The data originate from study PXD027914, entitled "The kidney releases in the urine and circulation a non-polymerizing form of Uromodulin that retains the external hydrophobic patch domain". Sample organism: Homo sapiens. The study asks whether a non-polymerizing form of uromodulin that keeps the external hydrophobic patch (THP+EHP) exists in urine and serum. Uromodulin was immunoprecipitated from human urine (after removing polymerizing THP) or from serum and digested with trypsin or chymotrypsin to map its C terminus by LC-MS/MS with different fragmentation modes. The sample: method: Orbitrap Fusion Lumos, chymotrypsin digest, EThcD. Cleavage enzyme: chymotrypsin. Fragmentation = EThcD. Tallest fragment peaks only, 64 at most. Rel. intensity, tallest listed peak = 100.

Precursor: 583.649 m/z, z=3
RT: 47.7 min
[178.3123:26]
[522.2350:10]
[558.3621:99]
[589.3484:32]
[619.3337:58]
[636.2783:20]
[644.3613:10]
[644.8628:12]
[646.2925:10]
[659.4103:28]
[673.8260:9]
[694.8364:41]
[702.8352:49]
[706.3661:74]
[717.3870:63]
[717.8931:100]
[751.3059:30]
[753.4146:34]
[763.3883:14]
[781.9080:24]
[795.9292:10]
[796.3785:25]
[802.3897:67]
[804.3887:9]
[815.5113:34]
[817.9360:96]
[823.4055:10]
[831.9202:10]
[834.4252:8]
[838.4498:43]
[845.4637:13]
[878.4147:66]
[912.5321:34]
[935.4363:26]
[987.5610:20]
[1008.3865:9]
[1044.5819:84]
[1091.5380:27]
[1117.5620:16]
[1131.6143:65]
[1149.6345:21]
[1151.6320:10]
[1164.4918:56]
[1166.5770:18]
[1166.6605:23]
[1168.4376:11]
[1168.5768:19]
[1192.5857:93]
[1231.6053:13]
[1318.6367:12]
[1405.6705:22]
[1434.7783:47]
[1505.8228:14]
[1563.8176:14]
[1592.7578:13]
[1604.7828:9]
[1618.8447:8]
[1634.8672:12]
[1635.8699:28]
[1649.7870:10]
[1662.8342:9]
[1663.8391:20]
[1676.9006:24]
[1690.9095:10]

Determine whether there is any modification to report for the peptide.
No, none to report.

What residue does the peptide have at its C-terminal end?
L/I = leucine or isoleucine.

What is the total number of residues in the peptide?
Its length is 16 residues.

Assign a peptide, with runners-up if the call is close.
GLEIKTRGDGSRFAEL
Match confidence: 0.99

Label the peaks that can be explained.
z5 619.33 | z6 706.37 | z7 763.39 | z8 878.41 | z9 935.44 | z10 1091.54 | z11 1192.59 | z13^2 717.39 | z14^2 781.91 | z15^2 838.45 | c5 558.36 | c6 659.41 | c7 815.51 | c9 987.56 | c10 1044.58 | c11 1131.61 | c12^2 644.36 | c13 1434.78 | c13^2 717.89 | c14 1505.82 | c14^2 753.41 | c15 1634.87 | c15^2 817.94 | z14+H 1563.82 | z15+H 1676.90 | c12^2 iso1 644.86

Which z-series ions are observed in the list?
z5, z6, z7, z8, z9, z10, z11, z13, z14 and z15.

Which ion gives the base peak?
m/z 717.8931 is assigned as c13^2, that is, the first 13 residues (GLEIKTRGDGSRF), charge 2+.

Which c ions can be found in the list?
c5, c6, c7, c9, c10, c11, c12, c13, c14 and c15.

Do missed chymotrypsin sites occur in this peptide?
No cut occurred after L2 and F13, so the count is 2.